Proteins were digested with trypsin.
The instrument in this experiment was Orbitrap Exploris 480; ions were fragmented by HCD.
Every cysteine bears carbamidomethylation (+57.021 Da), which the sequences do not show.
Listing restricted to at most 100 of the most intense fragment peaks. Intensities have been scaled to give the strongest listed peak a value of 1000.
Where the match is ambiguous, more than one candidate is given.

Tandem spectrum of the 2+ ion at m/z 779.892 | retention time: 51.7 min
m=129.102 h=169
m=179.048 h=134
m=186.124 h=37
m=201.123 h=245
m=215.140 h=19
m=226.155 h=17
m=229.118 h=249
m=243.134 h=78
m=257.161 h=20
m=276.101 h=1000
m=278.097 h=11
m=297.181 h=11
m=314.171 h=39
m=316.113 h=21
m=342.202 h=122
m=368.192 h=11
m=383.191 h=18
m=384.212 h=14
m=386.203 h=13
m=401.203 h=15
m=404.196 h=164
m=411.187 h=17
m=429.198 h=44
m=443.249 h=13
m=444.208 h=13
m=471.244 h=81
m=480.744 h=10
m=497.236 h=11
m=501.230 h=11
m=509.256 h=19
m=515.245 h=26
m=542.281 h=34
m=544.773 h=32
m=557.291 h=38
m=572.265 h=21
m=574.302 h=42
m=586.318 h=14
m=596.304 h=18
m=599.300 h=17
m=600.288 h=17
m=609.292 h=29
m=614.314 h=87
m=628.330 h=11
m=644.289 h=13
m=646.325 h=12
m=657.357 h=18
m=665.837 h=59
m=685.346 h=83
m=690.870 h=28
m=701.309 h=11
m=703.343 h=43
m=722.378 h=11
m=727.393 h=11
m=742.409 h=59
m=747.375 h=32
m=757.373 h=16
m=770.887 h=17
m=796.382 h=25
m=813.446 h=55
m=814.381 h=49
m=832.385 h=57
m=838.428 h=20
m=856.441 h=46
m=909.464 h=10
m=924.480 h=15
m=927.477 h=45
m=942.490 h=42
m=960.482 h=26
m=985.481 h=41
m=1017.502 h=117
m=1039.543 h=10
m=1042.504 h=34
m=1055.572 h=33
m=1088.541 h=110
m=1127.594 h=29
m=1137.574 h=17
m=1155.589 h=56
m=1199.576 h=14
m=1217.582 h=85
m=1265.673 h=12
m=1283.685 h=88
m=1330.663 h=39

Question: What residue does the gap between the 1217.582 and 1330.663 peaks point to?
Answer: The difference is 113.081, which corresponds to leucine or isoleucine (L/I), residue mass 113.084.

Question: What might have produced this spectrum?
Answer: DILEAGKEEGIKPC
Match probability: 0.99
Not ruled out: n/a

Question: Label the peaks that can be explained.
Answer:
y1	179.048
GK internal	186.124
a2	201.123
LE-CO internal	215.140
KP internal	226.155
b2	229.118
LE internal	243.134
AGK internal	257.161
y2	276.101
LEA internal	314.171
EEG internal	316.113
b3	342.202
EAGK internal	386.203
y3	404.196
EEGI internal	429.198
a4	443.249
GKEE internal	444.208
b4	471.244
y8++	480.744
y9++	509.256
b5	542.281
y10++	544.773
y5	574.302
b6	599.300
y11-H2O++	600.288
y11++	609.292
y12++	665.837
b13++	690.870
y6	703.343
y13++	722.378
b7	727.393
parent-H2O++	770.887
y7-H2O	814.381
y7	832.385
b8-H2O	838.428
b8	856.441
y8	960.482
b9	985.481
y9	1017.502
b10	1042.504
y10	1088.541
a11	1127.594
b11-H2O	1137.574
b11	1155.589
y11-H2O	1199.576
y11	1217.582
b12-H2O	1265.673
b12	1283.685
y12	1330.663